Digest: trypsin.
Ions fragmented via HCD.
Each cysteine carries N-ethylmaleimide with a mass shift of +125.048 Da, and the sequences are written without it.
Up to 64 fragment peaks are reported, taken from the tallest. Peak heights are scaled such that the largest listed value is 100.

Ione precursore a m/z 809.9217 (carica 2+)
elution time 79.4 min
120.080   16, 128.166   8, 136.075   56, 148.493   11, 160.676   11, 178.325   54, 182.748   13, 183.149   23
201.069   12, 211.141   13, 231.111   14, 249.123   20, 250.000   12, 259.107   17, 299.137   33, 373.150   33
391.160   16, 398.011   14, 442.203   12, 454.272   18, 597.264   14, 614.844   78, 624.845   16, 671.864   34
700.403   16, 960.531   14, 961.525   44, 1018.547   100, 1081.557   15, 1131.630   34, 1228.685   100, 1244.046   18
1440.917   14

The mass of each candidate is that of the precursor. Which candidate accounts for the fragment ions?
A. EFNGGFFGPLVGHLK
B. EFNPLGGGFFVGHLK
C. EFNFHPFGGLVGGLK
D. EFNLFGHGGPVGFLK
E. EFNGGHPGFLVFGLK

B

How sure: 99%
Ion assignments: immonium F 120.080; internal-PL-CO 183.149; internal-PL 211.141; a2 249.123; b2-H2O 259.107; b3-H2O 373.150; b3 391.160; y4 454.272; y12++ 614.844; y13++ 671.864; y6 700.403; y9 961.525; y10 1018.547; y11 1131.630; y12 1228.685